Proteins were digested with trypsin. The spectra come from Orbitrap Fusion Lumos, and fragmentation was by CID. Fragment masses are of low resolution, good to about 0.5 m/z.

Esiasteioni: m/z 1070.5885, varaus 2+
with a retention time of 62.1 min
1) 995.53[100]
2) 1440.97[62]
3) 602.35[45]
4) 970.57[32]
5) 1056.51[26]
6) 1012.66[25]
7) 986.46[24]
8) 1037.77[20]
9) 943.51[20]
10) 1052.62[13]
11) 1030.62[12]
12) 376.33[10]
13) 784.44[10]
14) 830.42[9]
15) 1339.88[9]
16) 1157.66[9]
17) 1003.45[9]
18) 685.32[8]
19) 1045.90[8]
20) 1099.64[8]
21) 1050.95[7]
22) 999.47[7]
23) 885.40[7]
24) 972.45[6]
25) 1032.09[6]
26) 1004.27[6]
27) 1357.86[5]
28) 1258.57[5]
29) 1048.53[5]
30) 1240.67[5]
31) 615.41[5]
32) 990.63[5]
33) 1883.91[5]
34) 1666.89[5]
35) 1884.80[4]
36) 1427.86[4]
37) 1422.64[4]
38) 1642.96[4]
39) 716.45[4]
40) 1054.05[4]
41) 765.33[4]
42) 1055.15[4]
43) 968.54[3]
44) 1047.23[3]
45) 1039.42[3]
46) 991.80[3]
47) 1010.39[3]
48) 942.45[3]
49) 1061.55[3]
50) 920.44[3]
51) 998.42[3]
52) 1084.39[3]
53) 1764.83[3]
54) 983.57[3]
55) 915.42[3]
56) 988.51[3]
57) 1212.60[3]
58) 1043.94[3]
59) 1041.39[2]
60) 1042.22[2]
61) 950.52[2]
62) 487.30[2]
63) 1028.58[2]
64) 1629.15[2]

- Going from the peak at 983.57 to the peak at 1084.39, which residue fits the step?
  That is a gap of 100.82, so it matches threonine (T) (residue mass 101.05).

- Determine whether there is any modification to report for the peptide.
  Reportable modification: yes; a TMT 6/10/11-plex tag on the N-terminus, phosphorylation on T12 and a TMT 6/10/11-plex tag on K15.

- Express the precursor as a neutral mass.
  Computed: 2139.162 Da. Method: (m/z − 1.00728) × 2.

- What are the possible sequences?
  [TMT6plex]-GISQTNLITTVT[Phospho]PEK[TMT6plex]
Reliability: confident
Other contenders: none in contention

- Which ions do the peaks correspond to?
  y1 = 376.33; y3 = 602.35; y6 = 983.57; y7 = 1084.39; b4 = 615.41; b5 = 716.45; b6 = 830.42; b7 = 943.51; b8 = 1056.51; b9 = 1157.66; b10 = 1258.57; b11 = 1357.86; b14 = 1764.83; y4-H3PO4 = 685.32; y4-H2O = 765.33; y5-H3PO4 = 784.44; y6-H3PO4 = 885.40; y7-H3PO4 = 986.46; y8-H3PO4 = 1099.64; y9-H3PO4 = 1212.60; y11-H3PO4 = 1427.86; y13-H3PO4 = 1642.96; b10-H2O = 1240.67; b11-H2O = 1339.88; b12-H3PO4 = 1440.97; b14-H3PO4 = 1666.89; a8 = 1028.58; parent-H2O++ = 1061.55

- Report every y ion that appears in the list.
  y1, y3, y6 and y7.

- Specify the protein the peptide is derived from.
  Band 4.1-like protein 3 (EPB41L3, Q9Y2J2), residues 458 to 472.

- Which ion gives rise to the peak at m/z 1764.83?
  m/z 1764.83 represents b14, namely the first 14 residues (GISQTNLITTVTPE), charge 1+.